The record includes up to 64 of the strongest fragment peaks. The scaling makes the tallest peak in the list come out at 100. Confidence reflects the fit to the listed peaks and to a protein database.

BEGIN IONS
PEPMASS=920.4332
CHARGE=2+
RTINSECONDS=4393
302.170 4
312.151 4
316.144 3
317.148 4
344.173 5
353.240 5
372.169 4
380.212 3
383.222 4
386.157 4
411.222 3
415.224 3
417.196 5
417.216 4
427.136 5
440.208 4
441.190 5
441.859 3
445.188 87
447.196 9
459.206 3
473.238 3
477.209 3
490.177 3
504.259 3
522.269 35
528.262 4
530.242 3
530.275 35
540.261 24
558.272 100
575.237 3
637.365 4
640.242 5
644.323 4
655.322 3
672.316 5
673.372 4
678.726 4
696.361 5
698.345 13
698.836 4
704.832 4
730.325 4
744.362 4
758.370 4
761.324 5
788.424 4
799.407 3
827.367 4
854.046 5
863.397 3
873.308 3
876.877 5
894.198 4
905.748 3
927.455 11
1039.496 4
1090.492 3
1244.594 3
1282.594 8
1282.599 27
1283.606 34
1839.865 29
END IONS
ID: SVEEIPEEEYLPFMK [high, 90%]
Mods: none
Chemical formula: C84H126N16O28S
Mass error: -7.0 ppm
Matched intensity: 68%
Backbone bonds with an ion: 6 of 14
Neutral mass: 1838.852 Da
Residues the ladder does not order: S1-E3, E9-L11, P12-K15
Annotated peaks: {"558.272": "b5+", "445.188": "b4+", "522.269": "y4+", "530.275": "a5+", "1283.606": "y10+ isotope", "1839.865": "parent+", "1282.599": "y10+", "540.261": "b5-H2O+", "698.345": "y11++", "927.455": "y7+", "417.196": "a4+", "761.324": "PEEEYL internal", "316.144": "b3+", "504.259": "y4-H2O+", "655.322": "b6+"}

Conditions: Proteins were proteolysed with trypsin.